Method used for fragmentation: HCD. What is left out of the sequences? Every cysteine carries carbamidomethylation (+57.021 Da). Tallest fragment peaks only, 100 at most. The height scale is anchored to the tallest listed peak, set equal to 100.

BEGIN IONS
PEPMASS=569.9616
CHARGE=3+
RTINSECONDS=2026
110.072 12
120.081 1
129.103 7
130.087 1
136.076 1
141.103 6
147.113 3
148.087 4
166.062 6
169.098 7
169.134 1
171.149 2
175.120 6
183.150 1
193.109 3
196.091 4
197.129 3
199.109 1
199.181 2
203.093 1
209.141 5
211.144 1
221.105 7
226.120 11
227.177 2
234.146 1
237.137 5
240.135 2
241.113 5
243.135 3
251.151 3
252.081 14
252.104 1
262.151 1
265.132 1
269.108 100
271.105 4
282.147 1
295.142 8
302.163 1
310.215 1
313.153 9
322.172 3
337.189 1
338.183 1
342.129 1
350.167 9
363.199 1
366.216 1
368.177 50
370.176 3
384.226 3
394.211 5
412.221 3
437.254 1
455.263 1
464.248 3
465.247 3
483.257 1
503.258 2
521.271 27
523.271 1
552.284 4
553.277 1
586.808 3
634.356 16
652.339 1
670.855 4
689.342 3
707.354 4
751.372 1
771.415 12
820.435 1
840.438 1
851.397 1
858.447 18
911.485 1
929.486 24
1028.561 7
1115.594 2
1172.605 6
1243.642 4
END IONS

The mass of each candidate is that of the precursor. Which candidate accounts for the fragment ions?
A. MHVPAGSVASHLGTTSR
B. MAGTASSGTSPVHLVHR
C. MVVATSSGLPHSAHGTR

A (MHVPAGSVASHLGTTSR). Totals of matched b and y ions: 18 for A, 1 for B and 1 for C.

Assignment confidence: high
Fragment matches: 269.108 b(2) | 368.177 b(3) | 521.271 y(5) | 929.486 y(9) | 858.447 y(8) | 634.356 y(6) | 771.415 y(7) | 110.072 imm(H) | 226.120 int PAG | 350.167 b(3)-18 | 313.153 int PAGS | 169.098 int PA | 1028.561 y(10) | 141.103 int PA-28 | 175.120 y(1) | 1172.605 y(12) | 209.141 int HV-28 | 241.113 a(2) | 237.137 int HV | 670.855 y(14)(2+) | 1243.642 y(13) | 586.808 y(12)(2+) | 465.247 y(9)(2+) | 464.248 y(4) | 197.129 int VP | 251.151 int HL | 412.221 int PAGSV | 503.258 y(5)-18 | 1115.594 y(11) | 840.438 y(8)-18 | 169.134 int VP-28 | 483.257 int PAGSVA | 338.183 int SHL | 363.199 y(3) | 262.151 y(2)